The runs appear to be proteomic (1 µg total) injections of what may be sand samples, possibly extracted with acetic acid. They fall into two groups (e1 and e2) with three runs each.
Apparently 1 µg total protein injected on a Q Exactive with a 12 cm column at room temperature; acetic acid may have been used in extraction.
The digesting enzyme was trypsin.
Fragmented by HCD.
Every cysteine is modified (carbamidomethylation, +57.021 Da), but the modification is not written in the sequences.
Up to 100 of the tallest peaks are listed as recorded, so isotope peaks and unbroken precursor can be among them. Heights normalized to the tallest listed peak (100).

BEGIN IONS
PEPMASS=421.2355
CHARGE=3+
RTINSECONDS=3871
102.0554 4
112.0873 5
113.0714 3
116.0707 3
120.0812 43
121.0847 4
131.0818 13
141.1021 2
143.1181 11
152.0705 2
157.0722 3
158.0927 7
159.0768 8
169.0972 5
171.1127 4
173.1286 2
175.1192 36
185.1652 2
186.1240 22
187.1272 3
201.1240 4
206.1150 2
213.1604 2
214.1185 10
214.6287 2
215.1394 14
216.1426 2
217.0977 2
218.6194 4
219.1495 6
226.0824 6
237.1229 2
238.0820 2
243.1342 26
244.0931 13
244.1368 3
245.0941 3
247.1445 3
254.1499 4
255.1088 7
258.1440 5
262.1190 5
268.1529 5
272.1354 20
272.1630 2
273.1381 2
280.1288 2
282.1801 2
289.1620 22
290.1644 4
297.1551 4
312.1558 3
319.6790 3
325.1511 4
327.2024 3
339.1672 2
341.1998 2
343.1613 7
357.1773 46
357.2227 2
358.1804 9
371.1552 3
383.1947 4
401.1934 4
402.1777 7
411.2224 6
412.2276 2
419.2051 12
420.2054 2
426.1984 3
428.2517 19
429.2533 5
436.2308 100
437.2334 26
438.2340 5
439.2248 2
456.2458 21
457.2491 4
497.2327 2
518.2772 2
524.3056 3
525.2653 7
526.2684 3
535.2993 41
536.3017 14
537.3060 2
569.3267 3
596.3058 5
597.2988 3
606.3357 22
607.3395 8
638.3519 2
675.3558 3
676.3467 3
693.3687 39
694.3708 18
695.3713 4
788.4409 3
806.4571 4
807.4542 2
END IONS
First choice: LENVLSAVFNR
Probability correct: 99%
Lower-ranked matches: none close
Elemental formula: C56H92N16O17 | Calculated mass: 1260.6826 Da | Mass error: +1.6 ppm | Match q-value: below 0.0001 | Order not shown by the fragments: L1-E2
Labelled peaks:
102.0554	immonium E
112.0873	immonium R-NH3
120.0812	immonium F
121.0847	immonium F M+1
131.0818	internal-SA-CO
143.1181	internal-AV-CO
158.0927	y1-NH3
159.0768	internal-SA
171.1127	internal-AV
173.1286	internal-LS-CO
175.1192	y1
185.1652	internal-VL-CO
186.1240	internal-NV-CO
187.1272	internal-NV-CO M+1
201.1240	internal-LS
213.1604	internal-VL
214.1185	internal-NV
215.1394	a2
216.1426	a2 M+1
218.6194	y3^2
219.1495	internal-VF-CO
226.0824	internal-EN-H2O
243.1342	b2
244.0931	internal-EN
244.1368	b2 M+1
245.0941	internal-EN M+1
247.1445	internal-VF
254.1499	internal-LSA-H2O
258.1440	internal-SAV
262.1190	internal-FN
268.1529	y4^2
272.1354	y2-NH3
272.1630	internal-LSA
273.1381	y2-NH3 M+1
289.1620	y2
290.1644	y2 M+1
325.1511	internal-ENV-H2O
327.2024	internal-NVL
339.1672	b3-H2O
343.1613	internal-ENV
357.1773	b3
358.1804	b3 M+1
419.2051	y3-NH3
420.2054	y3-NH3 M+1
428.2517	a4
429.2533	a4 M+1
436.2308	y3
437.2334	y3 M+1
438.2340	y3 M+2
456.2458	b4
457.2491	b4 M+1
518.2772	y4-NH3
535.2993	y4
536.3017	y4 M+1
537.3060	y4 M+2
569.3267	b5
606.3357	y5
607.3395	y5 M+1
638.3519	b6-H2O
675.3558	y6-H2O
676.3467	y6-NH3
693.3687	y6
694.3708	y6 M+1
695.3713	y6 M+2
788.4409	y7-H2O
806.4571	y7
807.4542	y7 M+1